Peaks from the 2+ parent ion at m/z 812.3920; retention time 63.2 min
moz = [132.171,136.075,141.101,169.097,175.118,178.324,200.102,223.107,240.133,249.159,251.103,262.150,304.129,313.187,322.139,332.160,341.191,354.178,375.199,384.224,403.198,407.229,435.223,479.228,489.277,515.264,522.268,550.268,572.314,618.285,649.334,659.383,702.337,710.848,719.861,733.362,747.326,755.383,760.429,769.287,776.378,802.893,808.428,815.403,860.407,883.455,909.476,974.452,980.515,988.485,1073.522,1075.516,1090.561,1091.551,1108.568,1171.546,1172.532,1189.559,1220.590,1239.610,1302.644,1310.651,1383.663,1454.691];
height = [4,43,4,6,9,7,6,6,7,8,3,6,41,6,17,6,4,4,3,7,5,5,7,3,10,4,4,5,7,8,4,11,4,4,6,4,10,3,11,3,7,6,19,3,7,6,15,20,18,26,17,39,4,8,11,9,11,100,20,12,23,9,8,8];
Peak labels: {"175.118": "y_1 +R", "262.150": "y_2 +S", "489.277": "y_4 +NL", "659.383": "y_6 +GL", "760.429": "y_7 +T", "988.485": "y_8 +C(+125.05)", "1075.516": "y_9 +S", "1189.559": "y_10 +N", "1302.644": "y_11 +I", "733.362": "y_12++ +Y", "322.139": "b_3 +ASY", "435.223": "b_4 +I", "1171.546": "y_10-H2O", "1172.532": "y_10-NH3", "304.129": "b_3-H2O", "618.285": "b_6-H2O", "407.229": "a_4", "223.107": "internal-SY-CO", "251.103": "internal-SY", "136.075": "imm Y"}
Leading candidate: ASYINSC(+125.05)TGLNLSR
Confidence: confident, 99%
Chemical formula: C68H110N20O24S
Theoretical neutral mass: 1622.7723 Da
Intensity explained: 54%
Cleavages seen: 10 of 13
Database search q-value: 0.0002
Measured neutral mass: 1622.769 Da
Stretches of unproven order: A1-S2, G9-L10, N11-L12
Likely interfering peptide: APAYFVNLEGEAADR (2+, m/z 811.89): b_2 169.097, b_3 240.133, b_4 403.198, b_5 550.268, b_6 649.334, y_7 747.326, y_8 860.407, y_9 974.452, y_10 1073.522, y_11 1220.590, y_13 1454.691

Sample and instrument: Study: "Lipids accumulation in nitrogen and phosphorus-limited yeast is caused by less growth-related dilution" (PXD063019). Organisms in this study: Yarrowia lipolytica and Rhodotorula toruloides. Sample conditions: strain: IFO0880; material: cells; method: label-free data-dependent acquisition, Orbitrap Fusion Lumos. The proteins were cleaved with trypsin. Spectra were acquired by HCD fragmentation.